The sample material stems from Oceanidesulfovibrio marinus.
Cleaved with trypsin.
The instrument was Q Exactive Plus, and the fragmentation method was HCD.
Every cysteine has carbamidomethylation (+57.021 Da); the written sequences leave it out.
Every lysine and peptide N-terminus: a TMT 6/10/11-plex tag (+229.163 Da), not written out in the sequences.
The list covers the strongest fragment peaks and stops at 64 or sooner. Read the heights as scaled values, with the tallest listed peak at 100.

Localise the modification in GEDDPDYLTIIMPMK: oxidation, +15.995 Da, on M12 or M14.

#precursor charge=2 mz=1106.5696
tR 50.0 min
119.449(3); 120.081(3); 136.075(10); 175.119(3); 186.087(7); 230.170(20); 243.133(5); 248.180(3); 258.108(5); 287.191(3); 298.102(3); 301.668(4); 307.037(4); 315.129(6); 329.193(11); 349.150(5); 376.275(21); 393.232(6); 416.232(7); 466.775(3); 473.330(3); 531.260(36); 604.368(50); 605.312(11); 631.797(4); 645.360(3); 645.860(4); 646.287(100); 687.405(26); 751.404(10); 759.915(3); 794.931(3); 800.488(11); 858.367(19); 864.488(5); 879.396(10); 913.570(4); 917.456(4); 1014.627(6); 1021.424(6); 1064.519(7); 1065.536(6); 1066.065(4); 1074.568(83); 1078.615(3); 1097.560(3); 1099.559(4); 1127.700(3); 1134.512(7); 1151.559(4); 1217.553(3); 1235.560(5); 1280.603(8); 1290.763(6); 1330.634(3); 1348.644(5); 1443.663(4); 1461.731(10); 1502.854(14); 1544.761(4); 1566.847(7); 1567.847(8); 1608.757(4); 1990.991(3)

The ions y3 at 604.368 and b12 at 1608.757 fit M12 and not M14. The location is M12: GEDDPDYLTIIM[Oxidation]PMK.

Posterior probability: 99%
Peak annotations:
  136.075 imm(Y)
  230.170 tag ion
  287.191 b1
  376.275 y1
  416.232 b2
  531.260 b3
  604.368 y3
  646.287 b4
  687.405 y4-CH4SO
  751.404 y4
  800.488 y5-CH4SO
  858.367 b6
  864.488 y5
  913.570 y6-CH4SO
  1014.627 y7-CH4SO
  1021.424 b7
  1074.568 parent-CH4SO(2+)
  1078.615 y7
  1097.560 parent-H2O(2+)
  1127.700 y8-CH4SO
  1134.512 b8
  1217.553 b9-H2O
  1235.560 b9
  1290.763 y9-CH4SO
  1330.634 b10-H2O
  1348.644 b10
  1461.731 b11
  1502.854 y11-CH4SO
  1544.761 b12-CH4SO
  1566.847 y11
  1567.847 y11 13C
  1608.757 b12